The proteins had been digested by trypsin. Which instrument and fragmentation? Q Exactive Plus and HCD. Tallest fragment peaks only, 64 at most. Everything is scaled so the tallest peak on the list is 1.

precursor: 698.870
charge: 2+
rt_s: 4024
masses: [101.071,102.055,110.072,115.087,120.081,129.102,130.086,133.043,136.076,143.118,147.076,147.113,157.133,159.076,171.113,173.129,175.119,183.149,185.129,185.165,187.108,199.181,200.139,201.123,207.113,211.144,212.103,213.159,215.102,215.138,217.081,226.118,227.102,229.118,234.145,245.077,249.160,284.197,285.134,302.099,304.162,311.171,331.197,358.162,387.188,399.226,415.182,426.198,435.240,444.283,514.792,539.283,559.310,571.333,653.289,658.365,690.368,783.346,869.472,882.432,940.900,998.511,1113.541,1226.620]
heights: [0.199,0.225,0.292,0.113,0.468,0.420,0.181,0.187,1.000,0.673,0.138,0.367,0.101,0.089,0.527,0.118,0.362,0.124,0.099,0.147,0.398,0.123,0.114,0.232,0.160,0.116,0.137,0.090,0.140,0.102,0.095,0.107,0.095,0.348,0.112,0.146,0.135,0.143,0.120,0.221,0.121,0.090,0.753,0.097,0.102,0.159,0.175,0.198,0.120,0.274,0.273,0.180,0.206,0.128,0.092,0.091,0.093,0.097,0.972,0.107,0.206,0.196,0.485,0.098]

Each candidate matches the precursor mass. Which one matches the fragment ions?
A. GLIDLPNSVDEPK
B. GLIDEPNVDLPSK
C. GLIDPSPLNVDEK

B: GLIDEPNVDLPSK.

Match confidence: confident
Peak assignments: 102.055 E immonium, 129.102 y(1)-H2O, 130.086 y(1)-NH3, 143.118 a(2), 147.113 y(1), 171.113 b(2), 234.145 y(2), 284.197 b(3), 311.171 int(PNV), 331.197 y(3), 358.162 int(IDE), 399.226 b(4), 426.198 int(PNVD), 435.240 y(8)++, 444.283 y(4), 539.283 int(PNVDL), 559.310 y(5), 869.472 y(8), 998.511 y(9), 1113.541 y(10), 1226.620 y(11)